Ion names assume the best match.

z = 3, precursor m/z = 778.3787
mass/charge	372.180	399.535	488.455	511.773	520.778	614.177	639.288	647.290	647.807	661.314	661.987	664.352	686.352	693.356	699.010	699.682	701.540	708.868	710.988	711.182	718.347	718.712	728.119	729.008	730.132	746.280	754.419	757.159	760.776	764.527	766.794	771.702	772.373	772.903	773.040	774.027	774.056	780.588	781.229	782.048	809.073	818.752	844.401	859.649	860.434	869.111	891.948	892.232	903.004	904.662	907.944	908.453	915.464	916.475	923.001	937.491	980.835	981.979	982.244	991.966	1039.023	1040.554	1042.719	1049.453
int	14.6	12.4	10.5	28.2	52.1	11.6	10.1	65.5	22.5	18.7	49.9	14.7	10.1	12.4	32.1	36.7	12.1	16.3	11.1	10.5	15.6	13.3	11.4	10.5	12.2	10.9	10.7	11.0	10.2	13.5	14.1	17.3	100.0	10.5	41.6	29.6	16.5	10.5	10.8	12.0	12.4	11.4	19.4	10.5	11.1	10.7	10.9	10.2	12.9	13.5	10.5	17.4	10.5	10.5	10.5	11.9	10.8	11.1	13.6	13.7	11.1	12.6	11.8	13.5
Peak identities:
* 1049.45 = y8
* 647.29 = y10^2+ +PF
* 907.94 = y15^2+
* 372.18 = b3 +EEI
* 1040.55 = b9
* 520.78 = b9^2+
* 511.77 = b9-H2O^2+
* 772.37 = precursor-H2O^3+
* 908.45 = y15^2+ M+1
ID: EEIFKKAGHPFMWNEHLGY
Reliability: 0.60
Alternatives: -
Neutral mass: 2332.114 Da

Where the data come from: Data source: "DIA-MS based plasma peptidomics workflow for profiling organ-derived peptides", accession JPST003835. Species of origin: Mus musculus. Sample details: material: muscle; extract: endogenous peptide extract. The peptides were not produced by a protease digestion step. MS/MS acquired on timsTOF HT.